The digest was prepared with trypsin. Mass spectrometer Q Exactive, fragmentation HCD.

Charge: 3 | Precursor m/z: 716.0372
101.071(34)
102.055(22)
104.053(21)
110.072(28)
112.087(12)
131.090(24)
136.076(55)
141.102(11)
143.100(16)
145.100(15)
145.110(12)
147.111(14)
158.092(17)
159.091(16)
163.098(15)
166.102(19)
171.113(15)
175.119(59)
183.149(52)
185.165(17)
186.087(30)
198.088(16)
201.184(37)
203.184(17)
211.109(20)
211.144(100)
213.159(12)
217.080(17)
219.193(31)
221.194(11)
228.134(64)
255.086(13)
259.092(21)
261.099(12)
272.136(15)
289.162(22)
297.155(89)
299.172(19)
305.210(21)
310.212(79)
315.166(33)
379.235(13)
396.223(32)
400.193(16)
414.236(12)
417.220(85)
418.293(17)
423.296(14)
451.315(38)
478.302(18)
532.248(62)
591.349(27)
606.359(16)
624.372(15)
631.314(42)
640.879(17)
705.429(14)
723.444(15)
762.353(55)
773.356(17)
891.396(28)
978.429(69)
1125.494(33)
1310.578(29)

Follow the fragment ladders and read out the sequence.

The precursor at m/z 716.0372 with charge 3+ has a neutral mass of 2145.090 Da.

y ladder, starting at 19.018 for water plus a proton, read from the C-terminus:
y1 175.119: +156.101 = R
y2 289.162: +114.043 = N
y3 417.220: +128.058 = Q
y4 532.248: +115.028 = D
y5 631.314: +99.066 = V
y6 762.353: +131.039 = M
y7 891.396: +129.043 = E
y8 978.429: +87.033 = S
y9 1125.494: +147.065 = F
y11 1310.578: +185.084 = a gap, perhaps A + N, or G + Q
Delta mass, final y ion to intact peptide (MH+): 835.52 = a stretch that the mass alone does not identify

b series, N-terminal residue first, counted from a proton (1.007):
b2 228.134: +227.127 = a gap, perhaps A + R, or L/I + N, or Q + V
b3 315.166: +87.032 = S
b4 414.236: +99.070 = V
b6 624.372: +210.136 = a gap, perhaps L/I + P
b7 723.444: +99.072 = V

Given the precursor mass, the b ion at 723.444 and the y ion at 1310.578 break bonds that are 113.08 apart: L/I

Putting the steps together: [227.127 Da]SV[210.136 Da]VL[185.084 Da]FSEMVDQNR. This is not a full sequence. L is written for L/I.

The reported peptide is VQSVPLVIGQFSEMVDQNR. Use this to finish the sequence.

227.127: VQ, 227.127 by calculation
210.136: PL, 210.137 by calculation
185.084: GQ, 185.080 by calculation
Peptide mass: 2145.089 Da (calculated).

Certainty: near certain, 99%
Peaks accounted for: 101.071 -> Imm-Q, 102.055 -> Imm-E, 104.053 -> Imm-M, 112.087 -> Imm-R-NH3, 158.092 -> y1-NH3, 171.113 -> internal IG, 175.119 -> y1, 183.149 -> internal PL-CO, 185.165 -> internal LV-CO, 186.087 -> internal GQ, 211.109 -> b2-NH3, 211.144 -> internal PL, 213.159 -> internal LV, 217.080 -> internal SE, 228.134 -> b2, 272.136 -> y2-NH3, 289.162 -> y2, 297.155 -> b3-H2O, 299.172 -> internal IGQ, 310.212 -> internal VPL, 315.166 -> b3, 396.223 -> b4-H2O, 400.193 -> y3-NH3, 414.236 -> b4, 417.220 -> y3, 423.296 -> internal PLVI, 532.248 -> y4, 606.359 -> b6-H2O, 624.372 -> b6, 631.314 -> y5, 705.429 -> b7-H2O, 723.444 -> b7, 762.353 -> y6, 891.396 -> y7, 978.429 -> y8, 1125.494 -> y9, 1310.578 -> y11